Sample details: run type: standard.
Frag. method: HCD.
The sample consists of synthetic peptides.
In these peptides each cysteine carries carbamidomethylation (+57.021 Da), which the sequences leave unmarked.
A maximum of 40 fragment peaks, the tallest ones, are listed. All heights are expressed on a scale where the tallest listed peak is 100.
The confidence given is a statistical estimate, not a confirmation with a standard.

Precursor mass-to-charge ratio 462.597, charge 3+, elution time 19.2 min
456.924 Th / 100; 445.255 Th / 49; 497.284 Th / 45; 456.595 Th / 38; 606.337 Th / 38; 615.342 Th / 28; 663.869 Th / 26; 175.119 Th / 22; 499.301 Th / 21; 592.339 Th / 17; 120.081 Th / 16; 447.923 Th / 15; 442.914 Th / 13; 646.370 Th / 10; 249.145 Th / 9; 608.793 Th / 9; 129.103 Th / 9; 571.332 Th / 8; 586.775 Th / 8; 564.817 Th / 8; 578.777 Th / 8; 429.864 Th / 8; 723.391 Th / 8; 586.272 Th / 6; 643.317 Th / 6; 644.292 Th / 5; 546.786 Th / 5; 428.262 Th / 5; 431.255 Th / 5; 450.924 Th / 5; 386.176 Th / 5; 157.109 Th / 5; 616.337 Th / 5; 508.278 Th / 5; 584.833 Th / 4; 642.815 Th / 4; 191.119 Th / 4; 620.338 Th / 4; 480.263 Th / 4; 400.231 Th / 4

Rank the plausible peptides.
{"RTLGAFSRPPQR": "99%"}

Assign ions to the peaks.
120.081 Imm-F | 157.109 y1-H2O | 175.119 y1 | 249.145 y4^2 | 400.231 y3 | 428.262 b4 | 445.255 b8^2 | 456.595 precursor-H2O^3 | 456.924 precursor-NH3^3 | 497.284 y4 | 499.301 b5 | 508.278 y9^2 | 564.817 y10^2 | 606.337 b11^2 | 615.342 y11^2 | 646.370 b6 | 723.391 y6-NH3

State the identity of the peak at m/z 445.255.
The ion b8^2 accounts for m/z 445.255: the first 8 residues (RTLGAFSR), charge 2+.

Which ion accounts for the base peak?
m/z: 456.924 | Ion: precursor-NH3^3 | Description: the whole peptide after loss of ammonia

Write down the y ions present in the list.
y1, y3, y4, y9, y10 and y11.

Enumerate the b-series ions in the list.
b4, b5, b6, b8 and b11.